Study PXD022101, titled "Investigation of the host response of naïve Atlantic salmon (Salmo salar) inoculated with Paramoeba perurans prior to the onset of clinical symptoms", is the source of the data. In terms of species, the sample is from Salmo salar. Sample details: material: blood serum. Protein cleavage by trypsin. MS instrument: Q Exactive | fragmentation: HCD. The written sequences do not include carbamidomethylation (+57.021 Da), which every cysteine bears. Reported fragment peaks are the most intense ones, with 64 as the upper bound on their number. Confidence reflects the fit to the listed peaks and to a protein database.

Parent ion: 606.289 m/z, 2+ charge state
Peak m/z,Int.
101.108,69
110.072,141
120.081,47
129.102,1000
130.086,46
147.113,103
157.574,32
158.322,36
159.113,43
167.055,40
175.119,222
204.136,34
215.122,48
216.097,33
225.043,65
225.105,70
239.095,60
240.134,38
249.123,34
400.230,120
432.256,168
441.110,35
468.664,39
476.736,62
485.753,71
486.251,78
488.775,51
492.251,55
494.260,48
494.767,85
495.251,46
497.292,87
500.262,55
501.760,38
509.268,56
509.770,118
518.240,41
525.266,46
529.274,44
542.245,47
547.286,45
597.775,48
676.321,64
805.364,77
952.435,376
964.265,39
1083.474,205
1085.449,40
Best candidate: KMFEEDKER - 99%
Mods: none | Monoisotopic mass: 1210.5652 Da | Share of listed intensity explained: 33% | Backbone bonds with an ion: 7 of 8
Fragment ions:
mz,ion
101.11,a1
120.08,Imm-F
175.12,y1
432.26,y3
518.24,b4-H2O
529.27,y4-H2O
542.25,y8(2+)
547.29,y4
597.78,p-NH3(2+)
676.32,y5
805.36,y6
952.44,y7
1083.47,y8